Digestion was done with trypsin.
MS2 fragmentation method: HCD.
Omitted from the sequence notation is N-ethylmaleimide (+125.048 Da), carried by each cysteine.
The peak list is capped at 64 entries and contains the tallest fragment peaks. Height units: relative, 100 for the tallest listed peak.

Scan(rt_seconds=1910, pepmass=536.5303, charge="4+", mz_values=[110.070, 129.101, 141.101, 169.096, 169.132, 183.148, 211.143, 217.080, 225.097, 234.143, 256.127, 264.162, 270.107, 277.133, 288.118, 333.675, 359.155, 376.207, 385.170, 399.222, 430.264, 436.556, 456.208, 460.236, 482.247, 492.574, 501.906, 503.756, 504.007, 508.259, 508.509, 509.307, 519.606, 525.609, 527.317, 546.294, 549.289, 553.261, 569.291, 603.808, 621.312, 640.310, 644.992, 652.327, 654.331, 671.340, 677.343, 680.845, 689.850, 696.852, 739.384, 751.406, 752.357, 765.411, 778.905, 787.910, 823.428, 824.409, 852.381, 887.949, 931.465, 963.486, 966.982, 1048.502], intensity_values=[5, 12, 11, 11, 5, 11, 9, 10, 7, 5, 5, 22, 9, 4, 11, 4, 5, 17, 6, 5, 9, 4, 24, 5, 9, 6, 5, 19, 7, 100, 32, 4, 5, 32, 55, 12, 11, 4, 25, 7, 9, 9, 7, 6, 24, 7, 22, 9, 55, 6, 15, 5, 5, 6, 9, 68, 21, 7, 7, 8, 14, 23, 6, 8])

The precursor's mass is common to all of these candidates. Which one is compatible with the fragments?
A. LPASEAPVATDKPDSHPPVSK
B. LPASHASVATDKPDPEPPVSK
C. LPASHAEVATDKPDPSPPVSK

A. b and y ions matched: 29 for A, 11 for B and 11 for C.

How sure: 99%
Marked peaks: imm(H) (110.070), y1-H2O (129.101), int PA-CO (141.101), int PA (169.096), a2 (183.148), b2 (211.143), int SE (217.080), int SH (225.097), y2 (234.143), int PAS (256.127), y5²⁺ (264.162), int ASE-H2O (270.107), int ASE (288.118), int ASEA (359.155), y7²⁺ (376.207), int PASE (385.170), y4 (430.264), y12³⁺ (436.556), int DKPD (456.208), y13³⁺ (460.236), y9²⁺ (482.247), y20⁴⁺ (508.259), y20⁴⁺ 13C (508.509), y5-H2O (509.307), y15³⁺ (525.609), y5 (527.317), y10²⁺ (546.294), y16³⁺ (549.289), int PASEAP (553.261), b6 (569.291), y11²⁺ (603.808), y18³⁺ (621.312), y19³⁺ (644.992), y12²⁺ (654.331), y20³⁺ (677.343), y13-H2O²⁺ (680.845), y13²⁺ (689.850), b14²⁺ (696.852), y14²⁺ (739.384), y7 (751.406), b8 (765.411), y15-H2O²⁺ (778.905), y15²⁺ (787.910), y16²⁺ (823.428), y17²⁺ (887.949), y18²⁺ (931.465), y9 (963.486), y19²⁺ (966.982)